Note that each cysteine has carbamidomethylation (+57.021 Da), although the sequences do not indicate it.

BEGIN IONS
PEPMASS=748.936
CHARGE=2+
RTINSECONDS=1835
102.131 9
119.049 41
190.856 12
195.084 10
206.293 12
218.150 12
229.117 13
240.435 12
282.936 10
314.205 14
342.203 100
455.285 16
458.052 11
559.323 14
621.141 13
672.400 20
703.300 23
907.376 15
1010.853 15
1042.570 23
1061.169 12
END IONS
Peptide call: [Formyl]-TVLIQELINNIAK
Conf.: 0.85
Other possibilities: none found
Formula: C67H117N17O21
Calculated monoisotopic mass: 1495.8610 Da
Explained intensity: 52%
Protein: ATP synthase F(1) complex catalytic subunit beta, mitochondrial (atp5f1b, Q55CS9)
Species: Dictyostelium discoideum
Observed mass: 1495.857 Da
Labelled peaks:
342.203  b3
1042.570  y9
672.400  y6
455.285  b4
559.323  y5
314.205  a3
229.117  b2
218.150  y2

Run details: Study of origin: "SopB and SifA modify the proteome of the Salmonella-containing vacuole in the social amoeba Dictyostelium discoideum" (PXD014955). The study covers Dictyostelium discoideum and Salmonella enterica subsp. enterica serovar Typhimurium str. 14028S. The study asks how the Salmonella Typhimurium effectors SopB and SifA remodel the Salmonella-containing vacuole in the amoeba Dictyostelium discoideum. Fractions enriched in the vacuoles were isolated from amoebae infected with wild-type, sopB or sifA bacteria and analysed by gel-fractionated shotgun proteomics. Protease: trypsin. MS/MS on Q Exactive, fragmentation by HCD.